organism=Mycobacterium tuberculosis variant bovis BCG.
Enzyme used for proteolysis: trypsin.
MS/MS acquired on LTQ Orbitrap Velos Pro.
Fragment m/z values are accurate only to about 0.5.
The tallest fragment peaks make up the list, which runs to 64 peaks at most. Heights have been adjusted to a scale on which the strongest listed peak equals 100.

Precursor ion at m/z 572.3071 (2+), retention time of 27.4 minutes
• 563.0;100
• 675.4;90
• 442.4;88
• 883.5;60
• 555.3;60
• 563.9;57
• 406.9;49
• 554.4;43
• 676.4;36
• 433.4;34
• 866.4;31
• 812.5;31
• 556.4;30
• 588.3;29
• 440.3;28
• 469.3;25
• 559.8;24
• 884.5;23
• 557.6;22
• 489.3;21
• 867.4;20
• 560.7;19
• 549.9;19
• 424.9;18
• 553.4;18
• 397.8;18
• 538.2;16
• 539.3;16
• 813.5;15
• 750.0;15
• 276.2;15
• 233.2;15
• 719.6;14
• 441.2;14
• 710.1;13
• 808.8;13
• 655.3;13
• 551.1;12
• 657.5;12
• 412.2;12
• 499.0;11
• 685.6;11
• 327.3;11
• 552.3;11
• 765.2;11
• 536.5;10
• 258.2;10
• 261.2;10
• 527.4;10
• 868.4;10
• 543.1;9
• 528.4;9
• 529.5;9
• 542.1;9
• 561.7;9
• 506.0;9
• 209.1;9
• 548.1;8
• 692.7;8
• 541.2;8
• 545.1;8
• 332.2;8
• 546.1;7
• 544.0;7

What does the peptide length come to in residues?
9 residues long.

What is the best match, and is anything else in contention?
1. FIAHSVWQR, 99%

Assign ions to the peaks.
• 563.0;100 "parent-H2O^2+"
• 675.4;90 "y5"
• 442.4;88 "y7^2+"
• 883.5;60 "y7"
• 555.3;60 "unassigned"
• 563.9;57 "unassigned"
• 406.9;49 "y6^2+"
• 554.4;43 "unassigned"
• 676.4;36 "y5 13C"
• 433.4;34 "unassigned"
• 866.4;31 "unassigned"
• 812.5;31 "y6"
• 556.4;30 "unassigned"
• 588.3;29 "y4"
• 440.3;28 "unassigned"
• 469.3;25 "b4"
• 559.8;24 "unassigned"
• 884.5;23 "y7 13C"
• 557.6;22 "unassigned"
• 489.3;21 "y3"
• 867.4;20 "unassigned"
• 560.7;19 "unassigned"
• 549.9;19 "unassigned"
• 424.9;18 "unassigned"
• 553.4;18 "unassigned"
• 397.8;18 "unassigned"
• 538.2;16 "unassigned"
• 539.3;16 "unassigned"
• 813.5;15 "y6 13C"
• 750.0;15 "unassigned"
• 276.2;15 "unassigned"
• 233.2;15 "a2"
• 719.6;14 "unassigned"
• 441.2;14 "unassigned"
• 710.1;13 "unassigned"
• 808.8;13 "unassigned"
• 655.3;13 "b6"
• 551.1;12 "unassigned"
• 657.5;12 "unassigned"
• 412.2;12 "unassigned"
• 499.0;11 "y8^2+"
• 685.6;11 "unassigned"
• 327.3;11 "unassigned"
• 552.3;11 "unassigned"
• 765.2;11 "unassigned"
• 536.5;10 "unassigned"
• 258.2;10 "unassigned"
• 261.2;10 "b2"
• 527.4;10 "unassigned"
• 868.4;10 "unassigned"
• 543.1;9 "unassigned"
• 528.4;9 "unassigned"
• 529.5;9 "unassigned"
• 542.1;9 "unassigned"
• 561.7;9 "unassigned"
• 506.0;9 "unassigned"
• 209.1;9 "unassigned"
• 548.1;8 "unassigned"
• 692.7;8 "unassigned"
• 541.2;8 "unassigned"
• 545.1;8 "unassigned"
• 332.2;8 "b3"
• 546.1;7 "unassigned"
• 544.0;7 "unassigned"

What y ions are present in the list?
y3, y4, y5, y6, y7 and y8.

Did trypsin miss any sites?
No, none.

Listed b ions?
b2, b3, b4 and b6.